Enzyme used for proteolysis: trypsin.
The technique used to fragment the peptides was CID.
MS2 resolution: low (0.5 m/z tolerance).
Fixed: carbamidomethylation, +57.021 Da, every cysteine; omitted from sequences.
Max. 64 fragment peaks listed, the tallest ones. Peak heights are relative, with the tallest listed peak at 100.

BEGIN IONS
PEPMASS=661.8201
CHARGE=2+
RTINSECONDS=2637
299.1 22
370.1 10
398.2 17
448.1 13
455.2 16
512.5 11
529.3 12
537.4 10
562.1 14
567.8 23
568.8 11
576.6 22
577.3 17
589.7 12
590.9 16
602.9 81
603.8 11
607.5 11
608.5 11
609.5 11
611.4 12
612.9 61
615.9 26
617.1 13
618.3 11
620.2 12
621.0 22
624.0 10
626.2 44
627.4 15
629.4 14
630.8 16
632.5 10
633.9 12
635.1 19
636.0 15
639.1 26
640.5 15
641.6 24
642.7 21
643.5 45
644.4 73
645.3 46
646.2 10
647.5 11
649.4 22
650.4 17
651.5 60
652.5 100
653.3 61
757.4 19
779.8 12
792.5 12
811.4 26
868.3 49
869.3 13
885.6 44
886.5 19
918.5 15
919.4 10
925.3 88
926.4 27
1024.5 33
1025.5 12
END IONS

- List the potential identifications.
  GLQVGGFSEDASR
Probability correct: 99%

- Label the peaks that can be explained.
  448.1  y4
577.3  y5
811.4  y7
868.3  y8
925.3  y9
1024.5  y10
299.1  b3
398.2  b4
455.2  b5
370.1  a4
652.5  prec-H2O++
869.3  y8 13C
926.4  y9 13C
1025.5  y10 13C

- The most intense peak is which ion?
  The ion prec-H2O++ gives the peak at m/z 652.5; it corresponds to the whole peptide after loss of water.

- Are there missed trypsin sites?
  No missed cleavages.

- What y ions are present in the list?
  y4, y5, y7, y8, y9 and y10.

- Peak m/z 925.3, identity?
  m/z 925.3 is assigned as y9, that is, the last 9 residues (GGFSEDASR), charge 1+.